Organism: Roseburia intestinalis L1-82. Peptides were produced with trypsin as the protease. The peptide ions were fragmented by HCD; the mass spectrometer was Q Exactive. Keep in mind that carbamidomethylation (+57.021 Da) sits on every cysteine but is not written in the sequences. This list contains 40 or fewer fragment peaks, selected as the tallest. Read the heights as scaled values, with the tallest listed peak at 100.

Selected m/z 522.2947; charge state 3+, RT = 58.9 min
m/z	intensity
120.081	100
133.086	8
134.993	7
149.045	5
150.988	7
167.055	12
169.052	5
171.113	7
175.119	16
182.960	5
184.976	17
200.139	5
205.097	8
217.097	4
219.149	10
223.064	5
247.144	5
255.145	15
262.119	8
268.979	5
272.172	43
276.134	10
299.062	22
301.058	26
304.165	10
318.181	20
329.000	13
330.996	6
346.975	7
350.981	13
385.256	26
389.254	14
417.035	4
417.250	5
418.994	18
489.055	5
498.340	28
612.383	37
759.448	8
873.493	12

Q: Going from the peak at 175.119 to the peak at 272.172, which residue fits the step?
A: Delta = 97.053; match: proline (P) (residue mass 97.053).

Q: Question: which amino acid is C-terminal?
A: R, arginine.

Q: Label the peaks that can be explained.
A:
ion	m/z
y1 +R	175.119
y2 +P	272.172
y3 +L	385.256
y4 +L	498.340
y5 +N	612.383
y6 +F	759.448
y7 +N	873.493
b2 +IG	171.113
b3 +F	318.181
b4 +V	417.250
y2-NH3	255.145
a4	389.254
int(GF)	205.097
int(FV-CO)	219.149
int(FV)	247.144
int(NF)	262.119
int(FQ)	276.134
int(GFV)	304.165
immonium F	120.081

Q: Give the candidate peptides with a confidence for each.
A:
#1 IGFVFQNFNLLPR: 0.99

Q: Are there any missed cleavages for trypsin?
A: It has none.